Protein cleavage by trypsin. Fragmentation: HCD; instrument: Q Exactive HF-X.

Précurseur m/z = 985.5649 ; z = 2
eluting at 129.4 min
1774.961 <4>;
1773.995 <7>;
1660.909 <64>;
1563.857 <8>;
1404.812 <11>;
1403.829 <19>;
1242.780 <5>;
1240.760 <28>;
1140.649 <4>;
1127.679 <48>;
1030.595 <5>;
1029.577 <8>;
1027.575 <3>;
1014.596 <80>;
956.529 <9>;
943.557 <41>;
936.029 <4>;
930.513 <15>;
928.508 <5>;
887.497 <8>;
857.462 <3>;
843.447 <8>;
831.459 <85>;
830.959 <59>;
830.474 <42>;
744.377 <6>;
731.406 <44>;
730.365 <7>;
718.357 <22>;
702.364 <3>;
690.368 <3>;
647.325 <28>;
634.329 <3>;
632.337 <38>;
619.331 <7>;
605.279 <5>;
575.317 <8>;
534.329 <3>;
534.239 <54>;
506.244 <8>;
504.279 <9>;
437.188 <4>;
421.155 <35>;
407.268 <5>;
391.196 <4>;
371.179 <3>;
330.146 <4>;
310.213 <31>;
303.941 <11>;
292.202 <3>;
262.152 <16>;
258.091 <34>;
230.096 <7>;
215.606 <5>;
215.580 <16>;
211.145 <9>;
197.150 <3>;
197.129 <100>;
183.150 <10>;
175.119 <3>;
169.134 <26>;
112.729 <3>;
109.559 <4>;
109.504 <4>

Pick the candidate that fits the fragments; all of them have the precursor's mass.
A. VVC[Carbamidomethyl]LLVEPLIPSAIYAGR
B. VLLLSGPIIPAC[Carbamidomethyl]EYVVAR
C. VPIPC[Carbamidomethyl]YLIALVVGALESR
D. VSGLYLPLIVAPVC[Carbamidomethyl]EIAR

Option C. Matched b and y ions: 2 for A, 2 for B, 27 for C and 2 for D.

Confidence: very high, 99%
Assignments:
a2: 169.13
y1: 175.12
int PI-CO: 183.15
b2: 197.13
int PI: 211.15
int PC[Carbamidomethyl]-CO: 230.10
int PC[Carbamidomethyl]: 258.09
y2: 262.15
b3-H2O: 292.20
b3: 310.21
y3: 391.20
b4: 407.27
int PC[Carbamidomethyl]Y: 421.16
int C[Carbamidomethyl]YL: 437.19
y4: 504.28
int IPC[Carbamidomethyl]Y: 534.24
y5: 575.32
y6: 632.34
int PC[Carbamidomethyl]YLI: 647.33
a6: 702.36
int PC[Carbamidomethyl]YLIA: 718.36
b6: 730.37
y7: 731.41
int PIPC[Carbamidomethyl]YL: 744.38
y8: 830.47
y15²⁺: 830.96
y15²⁺+i: 831.46
b7: 843.45
y16²⁺: 887.50
y17²⁺: 936.03
y9: 943.56
b8: 956.53
y10: 1014.60
b9: 1027.58
y11: 1127.68
b10: 1140.65
y12: 1240.76
y13: 1403.83
y14: 1563.86
y15: 1660.91
y16: 1774.00